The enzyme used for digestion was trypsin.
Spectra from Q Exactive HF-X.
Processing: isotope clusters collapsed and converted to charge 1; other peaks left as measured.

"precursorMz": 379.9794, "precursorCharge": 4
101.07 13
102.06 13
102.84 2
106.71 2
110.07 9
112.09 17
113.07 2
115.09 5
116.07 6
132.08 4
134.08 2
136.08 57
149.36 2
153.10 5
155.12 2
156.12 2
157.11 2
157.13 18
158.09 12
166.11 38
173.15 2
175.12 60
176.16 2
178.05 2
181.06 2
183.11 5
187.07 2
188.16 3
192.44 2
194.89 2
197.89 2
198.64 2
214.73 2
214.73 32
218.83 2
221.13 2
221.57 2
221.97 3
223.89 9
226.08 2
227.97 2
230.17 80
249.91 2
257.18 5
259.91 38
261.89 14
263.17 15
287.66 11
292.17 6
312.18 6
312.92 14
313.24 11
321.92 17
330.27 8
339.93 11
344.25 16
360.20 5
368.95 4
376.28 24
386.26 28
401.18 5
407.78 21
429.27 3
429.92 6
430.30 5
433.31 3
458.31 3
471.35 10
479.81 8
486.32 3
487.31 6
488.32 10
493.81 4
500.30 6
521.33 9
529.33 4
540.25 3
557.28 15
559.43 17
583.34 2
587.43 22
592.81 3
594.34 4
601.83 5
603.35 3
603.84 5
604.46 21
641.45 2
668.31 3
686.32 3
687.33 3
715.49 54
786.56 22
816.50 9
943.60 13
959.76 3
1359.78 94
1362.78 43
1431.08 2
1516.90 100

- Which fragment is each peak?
  175.12 (y1+) | 166.11 (y2++) | 287.66 (y4++) | 587.43 (b1+) | 715.49 (b2+) | 407.78 (b3++) | 943.60 (b4+) | 529.33 (b5++) | 157.11 (y1-H2O+) | 158.09 (y1-NH3+) | 557.28 (y4-NH3+) | 686.32 (y5-NH3+) | 559.43 (a1+) | 786.56 (a3+) | 1516.90 (precursor+) | 101.07 (immonium Q) | 102.06 (immonium E) | 112.09 (immonium R-NH3) | 230.17 (cleaved tag)

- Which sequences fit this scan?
  [TMT6plex]-K[TMT6plex]QVENERR
Match confidence: near certain
Other contenders: n/a

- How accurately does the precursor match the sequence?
  Error in ppm: -0.1 (calculated m/z 379.9795).

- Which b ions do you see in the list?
  b1, b2, b3, b4 and b5.